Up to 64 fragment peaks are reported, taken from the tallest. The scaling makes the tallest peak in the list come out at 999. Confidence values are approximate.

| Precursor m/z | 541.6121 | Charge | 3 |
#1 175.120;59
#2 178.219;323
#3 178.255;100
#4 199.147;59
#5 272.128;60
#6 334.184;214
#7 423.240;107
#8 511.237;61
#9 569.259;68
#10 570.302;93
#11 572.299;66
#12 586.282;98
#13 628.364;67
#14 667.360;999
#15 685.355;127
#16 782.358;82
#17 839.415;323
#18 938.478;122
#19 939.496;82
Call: QAITDGVVGDPFTFR [99%]
Share of listed intensity explained: 73%; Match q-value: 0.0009; Protein match: Uncharacterized protein (I4F81_006538, A0ACC3C123); Residues: 160-174; Neutral mass: 1621.814 Da
Assigned peaks: {"y5": 667.360, "y7": 839.415, "y5^2": 334.184, "b7": 685.355, "y8": 938.478, "y3": 423.240, "b6": 586.282, "y4": 570.302, "b6-NH3": 569.259, "y1": 175.120, "internal VV": 199.147}

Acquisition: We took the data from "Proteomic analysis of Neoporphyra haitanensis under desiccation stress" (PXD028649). The sample was sourced from Pyropia haitanensis. Experimental condition: material: thalli; treatment: hydrated (control). Proteins were proteolysed with trypsin. Mass spectrometer Orbitrap Fusion Lumos, fragmentation HCD.